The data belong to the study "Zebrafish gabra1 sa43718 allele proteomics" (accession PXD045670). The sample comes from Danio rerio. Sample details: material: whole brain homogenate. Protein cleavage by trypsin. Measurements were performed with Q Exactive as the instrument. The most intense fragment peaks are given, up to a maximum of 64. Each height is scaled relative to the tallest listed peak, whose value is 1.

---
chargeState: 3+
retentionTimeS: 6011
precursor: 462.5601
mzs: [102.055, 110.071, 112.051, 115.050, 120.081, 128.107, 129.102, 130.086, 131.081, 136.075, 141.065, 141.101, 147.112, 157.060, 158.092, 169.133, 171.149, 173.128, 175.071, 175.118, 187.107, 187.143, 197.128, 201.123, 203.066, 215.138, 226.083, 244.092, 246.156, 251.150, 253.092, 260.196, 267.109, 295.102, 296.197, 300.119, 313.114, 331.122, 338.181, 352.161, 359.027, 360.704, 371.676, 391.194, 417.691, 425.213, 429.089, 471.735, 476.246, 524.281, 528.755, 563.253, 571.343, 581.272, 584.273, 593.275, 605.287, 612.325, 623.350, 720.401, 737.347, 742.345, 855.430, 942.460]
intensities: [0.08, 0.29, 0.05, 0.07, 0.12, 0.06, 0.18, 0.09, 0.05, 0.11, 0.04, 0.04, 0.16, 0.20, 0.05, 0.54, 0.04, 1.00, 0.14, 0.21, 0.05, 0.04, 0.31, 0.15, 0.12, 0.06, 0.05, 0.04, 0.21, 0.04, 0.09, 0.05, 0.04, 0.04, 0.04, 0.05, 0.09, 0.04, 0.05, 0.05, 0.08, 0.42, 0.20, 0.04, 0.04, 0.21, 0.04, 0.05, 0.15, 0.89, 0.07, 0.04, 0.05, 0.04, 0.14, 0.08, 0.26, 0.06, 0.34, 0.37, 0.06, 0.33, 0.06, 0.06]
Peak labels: 175.118 = y1 +R, 246.156 = y2 +A, 476.246 = y4 +TE, 605.287 = y5 +E, 742.345 = y6 +H, 371.676 = y6++, 855.430 = y7 +L, 942.460 = y8 +S, 471.735 = y8++, 528.755 = y9++ +N, 593.275 = y10++ +E, 201.123 = b2 +SL, 391.194 = b7++, 158.092 = y1-NH3, 584.273 = y10-H2O++, 173.128 = a2, 313.114 = int(ENS-H2O), 331.122 = int(ENS), 102.055 = imm. E, 110.071 = imm. H
First choice: SLENSLHETEAR
Match confidence: 99%
Competing matches: none
Modifications: none | Precursor error: +0.1 ppm | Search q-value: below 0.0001 | Protein match: Zgc:92380 (zgc:92380, E7FAL7) | Protein positions: 297-308 | Taxon: Danio rerio | Observed mass: 1384.658 Da | Order taken from the database: S1-L2, T9-E10
Probable co-eluting peptide: SDPVVSYR (2+), giving 203.066 = b2, 300.119 = b3, 338.181 = y2, 425.213 = y3, 524.281 = y4, 623.350 = y5, 720.401 = y6